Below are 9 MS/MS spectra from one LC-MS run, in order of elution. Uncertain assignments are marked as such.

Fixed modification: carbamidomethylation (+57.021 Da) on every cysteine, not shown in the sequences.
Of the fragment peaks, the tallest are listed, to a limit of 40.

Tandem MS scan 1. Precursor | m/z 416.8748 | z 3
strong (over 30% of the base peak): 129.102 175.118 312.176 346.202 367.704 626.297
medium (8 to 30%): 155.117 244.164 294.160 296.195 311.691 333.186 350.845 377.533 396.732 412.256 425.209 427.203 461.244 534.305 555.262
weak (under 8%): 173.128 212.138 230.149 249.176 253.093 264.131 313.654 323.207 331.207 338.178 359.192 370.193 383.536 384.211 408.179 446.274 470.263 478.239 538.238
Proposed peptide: TKS[+79.9663]LIAQDHR
Est. probability: 0.95
Marked peaks:
- 312.176: y2
- 175.118: y1
- 626.297: y5
- 555.262: y4
- 461.244: y8-H3PO4 2+
- 427.203: y3
- 412.256: b4-H3PO4
- 538.238: y4-NH3
- 384.211: precursor-H3PO4 3+
- 313.654: y5 2+
- 212.138: b2-H2O
- 230.149: b2
- 370.193: y6 2+
- 253.093: int(DH)

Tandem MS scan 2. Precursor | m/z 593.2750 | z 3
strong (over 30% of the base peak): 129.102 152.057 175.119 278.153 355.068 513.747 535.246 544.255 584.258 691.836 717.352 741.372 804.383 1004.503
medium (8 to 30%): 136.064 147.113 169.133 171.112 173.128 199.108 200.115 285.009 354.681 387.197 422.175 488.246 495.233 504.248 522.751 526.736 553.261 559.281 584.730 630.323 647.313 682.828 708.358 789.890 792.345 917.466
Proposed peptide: TPVAS[+79.9663]THSISSAATPDR
Est. probability: 0.85
Next best: TPVAST[+79.9663]HSISSAATPDR (0.15)
Same sequence; the site is what is uncertain.
Marked peaks (top candidate):
- 804.383: y8
- 717.352: y7
- 691.836: y14-H3PO4 2+
- 741.372: y15-H3PO4 2+
- 175.119: y1
- 1004.503: y10
- 488.246: y4
- 387.197: y3
- 171.112: a2
- 917.466: y9
- 199.108: b2
- 630.323: y6
- 559.281: y5
- 422.175: b8-H2O 2+
- 789.890: y16-H3PO4 2+

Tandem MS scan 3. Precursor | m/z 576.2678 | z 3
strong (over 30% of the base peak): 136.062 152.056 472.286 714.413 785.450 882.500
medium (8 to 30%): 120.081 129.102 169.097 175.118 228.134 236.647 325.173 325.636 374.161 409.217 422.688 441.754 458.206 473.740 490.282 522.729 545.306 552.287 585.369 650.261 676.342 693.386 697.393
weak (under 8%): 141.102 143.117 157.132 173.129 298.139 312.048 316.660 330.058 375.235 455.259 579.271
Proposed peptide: KRS[+79.9663]ES[+79.9663]PPAELPSLR
Est. probability: 0.99
Marked peaks:
- 472.286: y4
- 882.500: y8
- 714.413: y6
- 785.450: y7
- 585.369: y5
- 490.282: y9 2+
- 374.161: b6-H3PO4 2+
- 650.261: b5-H3PO4
- 175.118: y1
- 228.134: y4-NH3 2+
- 522.729: b9-H3PO4 2+
- 697.393: y6-NH3
- 236.647: y4 2+
- 458.206: b8-H3PO4 2+
- 441.754: y8 2+
- 325.636: b5-H3PO4 2+
- 422.688: b7-H3PO4 2+
- 169.097: int(PA)
- 579.271: b10-H3PO4 2+
- 455.259: y4-NH3
- 298.139: int(PAE)
- 141.102: int(PA-CO)
- 375.235: y3

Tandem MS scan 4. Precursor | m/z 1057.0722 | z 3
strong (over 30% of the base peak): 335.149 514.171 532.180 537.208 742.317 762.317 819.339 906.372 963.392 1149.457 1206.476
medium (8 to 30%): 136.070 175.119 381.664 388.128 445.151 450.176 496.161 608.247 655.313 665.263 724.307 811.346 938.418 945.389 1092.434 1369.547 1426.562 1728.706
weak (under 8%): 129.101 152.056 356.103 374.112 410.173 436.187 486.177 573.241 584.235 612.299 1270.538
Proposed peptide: SASCGS[+79.9663]PLSGGAEEASGGTGYGGEGSGPGASDCR
Est. probability: 0.60
Next best: SAS[+79.9663]CGSPLSGGAEEASGGTGYGGEGSGPGASDCR (0.20); S[+79.9663]ASCGSPLSGGAEEASGGTGYGGEGSGPGASDCR (0.10)
Same sequence; the site is what is uncertain.
Marked peaks (top candidate):
- 335.149: y2
- 819.339: y8
- 1206.476: y13
- 963.392: y10
- 762.317: y7
- 532.180: b6-H3PO4
- 537.208: y4
- 742.317: b8-H3PO4
- 906.372: y9
- 1149.457: y12
- 1426.562: y15
- 1369.547: y14
- 665.263: y6
- 450.176: y3
- 608.247: y5
- 1092.434: y11
- 381.664: y7 2+
- 175.119: y1
- 388.128: b4-H2O
- 445.151: b5-H2O
- 945.389: y10-H2O
- 1270.538: y28 2+
- 410.173: y8 2+

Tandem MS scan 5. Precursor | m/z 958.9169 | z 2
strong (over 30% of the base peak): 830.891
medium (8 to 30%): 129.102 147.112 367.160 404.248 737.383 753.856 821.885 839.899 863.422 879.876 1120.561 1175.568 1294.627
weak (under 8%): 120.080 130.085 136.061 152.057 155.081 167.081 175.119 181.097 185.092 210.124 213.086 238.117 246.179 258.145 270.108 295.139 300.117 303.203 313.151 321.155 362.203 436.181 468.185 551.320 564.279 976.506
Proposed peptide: GTPGPDSSGSLGS[+79.9663]GEFTGVK
Est. probability: 0.98
Marked peaks:
- 830.891: y18-H3PO4 2+
- 863.422: y9-H3PO4
- 367.160: int(PGPD)
- 753.856: y16-H3PO4 2+
- 1294.627: y14-H3PO4
- 129.102: y1-H2O
- 879.876: y18 2+
- 1120.561: y12-H3PO4
- 147.112: y1
- 404.248: y4
- 737.383: y7
- 551.320: y5
- 976.506: y10-H3PO4
- 303.203: y3
- 130.085: y1-NH3
- 155.081: int(PG)
- 238.117: b3-H2O
- 270.108: int(GPD)
- 213.086: int(PD)
- 295.139: b4-H2O
- 300.117: int(PDS)
- 120.080: imm(F)
- 313.151: b4
- 246.179: y2
- 258.145: int(GSL)
- 185.092: int(PD-CO)

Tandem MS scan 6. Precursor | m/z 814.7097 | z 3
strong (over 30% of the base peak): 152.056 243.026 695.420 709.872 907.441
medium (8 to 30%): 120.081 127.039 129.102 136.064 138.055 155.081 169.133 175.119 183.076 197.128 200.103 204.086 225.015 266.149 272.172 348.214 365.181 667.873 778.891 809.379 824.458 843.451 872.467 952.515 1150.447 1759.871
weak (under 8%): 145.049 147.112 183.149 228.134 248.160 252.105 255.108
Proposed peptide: AQSS[+79.9663]PAS[+79.9663]ATFPVSVQEPPTKPR
Est. probability: 0.25
Next best: AQSS[+79.9663]PASAT[+79.9663]FPVSVQEPPTKPR (0.20); AQS[+79.9663]S[+79.9663]PASATFPVSVQEPPTKPR (0.20); AQS[+79.9663]SPAS[+79.9663]ATFPVSVQEPPTKPR (0.05)
Same sequence; the site is what is uncertain.
Marked peaks (top candidate):
- 695.420: y6
- 952.515: y8
- 348.214: y6 2+
- 200.103: b2
- 667.873: y12 2+
- 175.119: y1
- 824.458: y7
- 120.081: imm(F)
- 272.172: y2
- 183.076: b2-NH3

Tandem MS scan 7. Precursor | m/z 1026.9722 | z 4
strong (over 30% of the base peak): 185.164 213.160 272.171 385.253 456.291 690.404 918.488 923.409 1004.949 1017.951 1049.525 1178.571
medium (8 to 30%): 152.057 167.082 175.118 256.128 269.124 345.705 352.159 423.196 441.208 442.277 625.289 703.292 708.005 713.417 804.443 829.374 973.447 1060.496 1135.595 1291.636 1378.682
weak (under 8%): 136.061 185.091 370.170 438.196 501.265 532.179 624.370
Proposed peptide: IVVGSSVAPGNTAPSPSS[+79.9663]PTS[+79.9663]PTSDATTSLEMNNPHAIPR
Est. probability: 0.10
Next best: IVVGSSVAPGNTAPS[+79.9663]PSSPTS[+79.9663]PTSDATTSLEMNNPHAIPR (0.10); IVVGSSVAPGNTAPS[+79.9663]PSS[+79.9663]PTSPTSDATTSLEMNNPHAIPR (0.05); IVVGSSVAPGNTAPSPSS[+79.9663]PTSPTS[+79.9663]DATTSLEMNNPHAIPR (0.05)
Same sequence; the site is what is uncertain.
Marked peaks (top candidate):
- 272.171: y2
- 690.404: y6
- 1178.571: y10
- 1049.525: y9
- 213.160: b2
- 918.488: y8
- 456.291: y4
- 385.253: y3
- 185.164: a2
- 1378.682: y12
- 441.208: int(PGNTA)
- 269.124: int(PGN)
- 713.417: b8
- 804.443: y7
- 175.118: y1
- 1135.595: b13-H2O
- 256.128: int(APS)
- 167.082: int(PS-H2O)
- 345.705: y6 2+
- 624.370: b7-H2O
- 185.091: int(PS)
- 370.170: int(PGNT)

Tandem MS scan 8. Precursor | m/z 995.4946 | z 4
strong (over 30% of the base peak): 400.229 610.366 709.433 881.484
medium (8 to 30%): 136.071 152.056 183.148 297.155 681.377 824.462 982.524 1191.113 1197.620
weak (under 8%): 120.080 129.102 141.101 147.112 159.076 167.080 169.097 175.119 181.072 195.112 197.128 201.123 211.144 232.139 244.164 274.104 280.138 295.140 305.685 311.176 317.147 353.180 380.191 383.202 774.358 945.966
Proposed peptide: KKSM[+15.9949]EELTVIQCTS[+79.9663]QELPAQTGLLSQTGDVPLPAGR
Est. probability: 0.25
Next best: KKS[+79.9663]M[+15.9949]EELTVIQCTSQELPAQTGLLSQTGDVPLPAGR (0.25); KKSM[+15.9949]EELTVIQCT[+79.9663]SQELPAQTGLLSQTGDVPLPAGR (0.15); KKSM[+15.9949]EELT[+79.9663]VIQCTSQELPAQTGLLSQTGDVPLPAGR (0.10)
Same sequence; the site is what is uncertain.
Marked peaks (top candidate):
- 610.366: y6
- 400.229: y4
- 881.484: y9
- 709.433: y7
- 982.524: y10
- 1197.620: y12
- 824.462: y8
- 183.148: int(LP-CO)
- 297.155: int(PAQ)
- 175.119: y1
- 129.102: b2 2+
- 383.202: y4-NH3
- 232.139: y2
- 211.144: int(LP)
- 305.685: y6 2+
- 197.128: int(VP)
- 274.104: int(TGD)
- 169.097: int(PA)
- 201.123: int(TV)
- 317.147: int(SQT)
- 141.101: int(PA-CO)
- 159.076: int(TG)

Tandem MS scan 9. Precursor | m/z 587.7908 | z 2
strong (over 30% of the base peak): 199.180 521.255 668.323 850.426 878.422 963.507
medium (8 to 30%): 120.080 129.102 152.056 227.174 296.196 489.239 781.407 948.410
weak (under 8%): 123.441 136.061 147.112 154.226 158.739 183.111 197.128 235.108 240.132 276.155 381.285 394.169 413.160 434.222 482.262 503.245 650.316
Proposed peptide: IIS[+79.9663]IFSGTEK
Est. probability: 0.99
Marked peaks:
- 850.426: y8-H3PO4
- 199.180: a2
- 668.323: y6
- 521.255: y5
- 963.507: y9-H3PO4
- 296.196: b3-H3PO4
- 781.407: y7
- 948.410: y8
- 227.174: b2
- 120.080: imm(F)
- 129.102: y1-H2O
- 650.316: y6-H2O
- 276.155: y2
- 482.262: y9-H3PO4 2+
- 147.112: y1
- 503.245: y5-H2O
- 434.222: y4
- 394.169: b3
- 235.108: int(FS)

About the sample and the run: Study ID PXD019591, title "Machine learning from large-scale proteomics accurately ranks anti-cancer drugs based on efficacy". The sample was obtained from Homo sapiens. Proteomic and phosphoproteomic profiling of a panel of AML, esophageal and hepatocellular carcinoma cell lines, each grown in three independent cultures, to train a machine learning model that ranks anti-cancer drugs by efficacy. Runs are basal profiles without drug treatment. Sample details: material: cancer cell line. Proteolysis: trypsin. Mass spectrometer: Q Exactive Plus.